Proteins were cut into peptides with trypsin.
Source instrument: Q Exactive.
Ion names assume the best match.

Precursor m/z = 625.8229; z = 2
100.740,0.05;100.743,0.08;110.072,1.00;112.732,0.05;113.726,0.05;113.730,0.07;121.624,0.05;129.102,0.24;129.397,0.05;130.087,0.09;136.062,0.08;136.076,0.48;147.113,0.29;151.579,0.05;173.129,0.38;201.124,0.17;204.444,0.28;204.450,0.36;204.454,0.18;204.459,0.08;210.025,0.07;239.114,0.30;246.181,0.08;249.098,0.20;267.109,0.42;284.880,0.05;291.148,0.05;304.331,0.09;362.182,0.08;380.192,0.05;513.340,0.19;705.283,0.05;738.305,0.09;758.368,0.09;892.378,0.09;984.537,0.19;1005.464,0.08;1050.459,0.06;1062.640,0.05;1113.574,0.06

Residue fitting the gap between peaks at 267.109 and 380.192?
Taking the difference yields 113.083, in agreement with leucine or isoleucine (L/I), residue mass 113.084.

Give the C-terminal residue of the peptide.
That is lysine (K).

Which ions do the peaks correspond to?
immonium H = 110.072, y1-H2O = 129.102, y1-NH3 = 130.087, y1 = 147.113, a2 = 239.114, y2 = 246.181, b2-H2O = 249.098, b2 = 267.109, b3-H2O = 362.182, b3 = 380.192, y5 = 513.340, b6 = 738.305, b8 = 892.378, y9 = 984.537, b9 = 1005.464, y10 = 1113.574

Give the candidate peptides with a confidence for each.
HEIEDNPGLVK - 99%